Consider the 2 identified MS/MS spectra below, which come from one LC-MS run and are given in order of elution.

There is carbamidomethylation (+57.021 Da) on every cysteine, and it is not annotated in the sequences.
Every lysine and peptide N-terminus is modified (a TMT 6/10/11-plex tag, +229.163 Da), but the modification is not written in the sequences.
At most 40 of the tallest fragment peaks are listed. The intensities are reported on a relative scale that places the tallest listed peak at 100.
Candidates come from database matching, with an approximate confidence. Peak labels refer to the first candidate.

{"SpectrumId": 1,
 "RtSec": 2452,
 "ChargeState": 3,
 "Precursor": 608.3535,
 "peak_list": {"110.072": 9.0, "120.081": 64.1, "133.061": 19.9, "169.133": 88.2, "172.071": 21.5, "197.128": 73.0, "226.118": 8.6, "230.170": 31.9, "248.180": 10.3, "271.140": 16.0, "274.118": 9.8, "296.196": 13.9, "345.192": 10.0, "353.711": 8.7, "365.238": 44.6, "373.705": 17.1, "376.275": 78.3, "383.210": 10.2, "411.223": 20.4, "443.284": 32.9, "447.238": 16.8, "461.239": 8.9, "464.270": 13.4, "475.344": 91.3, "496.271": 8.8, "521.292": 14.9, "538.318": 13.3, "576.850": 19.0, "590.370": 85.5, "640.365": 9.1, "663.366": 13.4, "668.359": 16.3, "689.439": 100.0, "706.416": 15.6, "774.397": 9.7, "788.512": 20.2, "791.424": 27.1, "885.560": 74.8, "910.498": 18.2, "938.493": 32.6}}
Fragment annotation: 376.275: y1 +K, 475.344: y2 +V, 590.370: y3 +D, 689.439: y4 +V, 788.512: y5 +V, 885.560: y6 +P, 443.284: y6^2, 663.366: b4, 791.424: b6 +AG, 938.493: b7 +F, 774.397: b6-NH3, 910.498: a7, 169.133: int. PV-CO, 197.128: int. PV, 296.196: int. PVV, 411.223: int. PVVD, 120.081: imm F, 230.170: tag ion
Top hit: NGVYAGFPVVDVK
ID confidence: very high
Chemical formula: C80[13C]8H137N17[15N]2O22; Matched intensity: 73%

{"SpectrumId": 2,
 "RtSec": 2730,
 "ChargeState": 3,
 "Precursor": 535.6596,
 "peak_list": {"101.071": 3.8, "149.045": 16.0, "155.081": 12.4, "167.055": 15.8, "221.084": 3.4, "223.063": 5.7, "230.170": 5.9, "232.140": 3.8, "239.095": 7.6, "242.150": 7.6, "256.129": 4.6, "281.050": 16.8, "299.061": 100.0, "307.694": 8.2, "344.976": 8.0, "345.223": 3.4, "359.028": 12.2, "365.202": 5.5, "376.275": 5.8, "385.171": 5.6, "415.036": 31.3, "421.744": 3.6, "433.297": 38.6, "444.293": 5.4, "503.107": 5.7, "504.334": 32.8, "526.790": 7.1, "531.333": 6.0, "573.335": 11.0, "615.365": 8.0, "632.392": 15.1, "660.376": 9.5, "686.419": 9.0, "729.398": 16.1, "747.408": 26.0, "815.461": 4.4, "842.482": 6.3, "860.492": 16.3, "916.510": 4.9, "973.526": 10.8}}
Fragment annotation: 376.275: y1 +K, 433.297: y2 +G, 504.334: y3 +A, 632.392: y4 +Q, 531.333: b3 +STI, 660.376: b4 +E, 747.408: b5 +S, 860.492: b6 +I, 615.365: y4-NH3, 729.398: b5-H2O, 842.482: b6-H2O, 101.071: imm Q, 230.170: tag ion
Top hit: STIESILQAGK
ID confidence: very high
Chemical formula: C65[13C]8H127N15[15N]2O22; Matched intensity: 37%

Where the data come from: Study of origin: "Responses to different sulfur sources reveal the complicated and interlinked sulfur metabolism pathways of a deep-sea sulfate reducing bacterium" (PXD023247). Material from Oceanidesulfovibrio marinus was analysed. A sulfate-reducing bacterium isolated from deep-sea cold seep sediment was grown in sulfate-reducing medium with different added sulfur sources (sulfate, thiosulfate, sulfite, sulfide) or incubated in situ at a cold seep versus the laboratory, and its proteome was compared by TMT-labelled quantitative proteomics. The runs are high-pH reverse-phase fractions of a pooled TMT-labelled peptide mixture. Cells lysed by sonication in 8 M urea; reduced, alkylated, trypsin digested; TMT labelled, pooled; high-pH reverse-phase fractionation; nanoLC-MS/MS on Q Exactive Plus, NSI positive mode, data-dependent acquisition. Experimental condition: run type: fraction series; strain: CS1; material: cells. Digestion was done with trypsin. Run on Q Exactive Plus, fragmented with HCD.